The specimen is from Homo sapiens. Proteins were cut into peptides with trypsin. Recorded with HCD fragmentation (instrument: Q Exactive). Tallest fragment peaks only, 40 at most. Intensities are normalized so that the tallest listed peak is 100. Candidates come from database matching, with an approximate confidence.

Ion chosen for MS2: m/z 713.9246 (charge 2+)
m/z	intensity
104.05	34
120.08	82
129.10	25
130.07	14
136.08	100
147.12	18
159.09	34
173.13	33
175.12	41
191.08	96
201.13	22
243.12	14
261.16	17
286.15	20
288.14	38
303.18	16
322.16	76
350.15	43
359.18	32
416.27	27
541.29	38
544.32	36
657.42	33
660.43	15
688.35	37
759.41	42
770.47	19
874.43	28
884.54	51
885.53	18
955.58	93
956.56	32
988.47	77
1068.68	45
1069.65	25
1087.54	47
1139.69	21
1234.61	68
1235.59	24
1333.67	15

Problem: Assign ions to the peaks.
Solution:
m/z 175.12: y1+ +R
m/z 303.18: y2+ +Q
m/z 416.27: y3+ +I
m/z 544.32: y4+ +Q
m/z 657.42: y5+ +L
m/z 770.47: y6+ +L
m/z 884.54: y7+ +N
m/z 955.58: y8+ +A
m/z 1068.68: y9+ +L
m/z 1139.69: y10+ +A
m/z 288.14: b3+ +GVM
m/z 359.18: b4+ +A
m/z 286.15: y2-NH3+
m/z 129.10: a2+
m/z 104.05: imm. M

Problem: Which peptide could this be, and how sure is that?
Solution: GVMALANLLQIQR
Est. probability: 0.99
Alternative assignments: none close

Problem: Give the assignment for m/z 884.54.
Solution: At m/z 884.54 the ion is y7+, which denotes the last 7 residues (NLLQIQR), charge 1+.